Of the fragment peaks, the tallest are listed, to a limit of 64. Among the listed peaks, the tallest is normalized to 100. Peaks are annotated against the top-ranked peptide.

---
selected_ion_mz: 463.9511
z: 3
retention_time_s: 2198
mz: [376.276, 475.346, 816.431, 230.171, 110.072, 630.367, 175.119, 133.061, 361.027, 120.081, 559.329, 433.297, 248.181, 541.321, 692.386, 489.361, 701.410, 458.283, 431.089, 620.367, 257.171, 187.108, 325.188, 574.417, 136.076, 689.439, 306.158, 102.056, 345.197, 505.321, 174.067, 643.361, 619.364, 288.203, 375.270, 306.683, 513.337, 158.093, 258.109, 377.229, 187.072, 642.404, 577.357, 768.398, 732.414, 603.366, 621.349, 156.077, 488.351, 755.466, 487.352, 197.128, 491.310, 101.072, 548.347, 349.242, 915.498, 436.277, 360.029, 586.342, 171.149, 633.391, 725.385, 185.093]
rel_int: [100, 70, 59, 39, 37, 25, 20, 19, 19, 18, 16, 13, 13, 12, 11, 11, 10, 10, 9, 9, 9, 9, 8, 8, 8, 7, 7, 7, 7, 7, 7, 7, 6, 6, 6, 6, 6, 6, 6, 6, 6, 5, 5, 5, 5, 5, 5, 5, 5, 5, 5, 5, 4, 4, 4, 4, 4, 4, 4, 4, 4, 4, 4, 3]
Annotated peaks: 376.276 -> y1+, 475.346 -> y2+, 574.417 -> y3+, 689.439 -> y4+, 345.197 -> b1+, 458.283 -> b2+, 559.329 -> b3+, 630.367 -> b4+, 701.410 -> b5+, 816.431 -> b6+, 915.498 -> b7+, 541.321 -> b3-H2O+, 187.072 -> int(AD), 258.109 -> int(AAD), 230.171 -> whole tag
Candidate: (+229.16)-DLTAADVVK(+229.16) (99%)
Formula: C56[13C]8H110N12[15N]2O19; Calculated mass: 1388.8281 Da; Precursor mass error: +2.4 ppm; Bonds covered: 8 of 8; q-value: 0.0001; Source protein: RalA-binding protein 1 (Ralbp1, A0A9K3Y7X7); Position in protein: 153-161; Taxon: Rattus norvegicus; Precursor neutral mass: 1388.831 Da

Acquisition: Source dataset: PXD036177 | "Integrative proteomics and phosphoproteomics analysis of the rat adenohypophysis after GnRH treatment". This one is from Rattus norvegicus. Sample details: material: adenohypophysis; multiplexed conditions: negative control and GnRH (gonadorelin) treated. The peptides come from proteins digested with trypsin. Measured on Q Exactive HF (HCD).